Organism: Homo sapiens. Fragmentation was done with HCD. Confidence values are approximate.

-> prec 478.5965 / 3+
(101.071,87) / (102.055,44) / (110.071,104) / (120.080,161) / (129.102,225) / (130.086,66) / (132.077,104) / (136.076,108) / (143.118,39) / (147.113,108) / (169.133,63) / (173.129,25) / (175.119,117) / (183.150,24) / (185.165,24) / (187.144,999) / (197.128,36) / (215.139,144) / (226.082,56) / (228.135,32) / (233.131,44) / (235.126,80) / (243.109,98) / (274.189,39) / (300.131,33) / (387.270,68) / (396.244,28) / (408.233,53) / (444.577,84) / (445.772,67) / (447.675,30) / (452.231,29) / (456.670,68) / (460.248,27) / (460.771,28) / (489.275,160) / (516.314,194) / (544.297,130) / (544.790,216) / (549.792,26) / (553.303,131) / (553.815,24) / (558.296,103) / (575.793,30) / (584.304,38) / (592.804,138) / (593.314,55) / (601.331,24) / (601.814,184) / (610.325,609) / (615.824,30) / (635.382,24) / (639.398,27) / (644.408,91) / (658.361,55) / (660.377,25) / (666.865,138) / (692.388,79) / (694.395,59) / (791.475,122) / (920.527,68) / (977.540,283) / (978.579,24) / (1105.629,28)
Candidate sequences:
- TLNQGEFKELVR - confident
PTMs: none
Protein's organism: Homo sapiens
Measured neutral mass: 1432.768 Da
Residues whose order the peaks leave open: none
Labelled peaks:
ion	m/z
immonium Q	101.071
immonium E	102.055
immonium F	120.080
y1	175.119
a2	187.144
b2-18	197.128
b2	215.139
internal-LN	228.135
internal-NQ	243.109
y2	274.189
internal-NQG	300.131
y3	387.270
y6^2	396.244
y8^2	489.275
y4	516.314
y9-18^2	544.297
y9-17^2	544.790
y9^2	553.303
y10-17^2	601.814
y10^2	610.325
y5	644.408
y11-17^2	658.361
y11^2	666.865
y6	791.475
y7	920.527
y8	977.540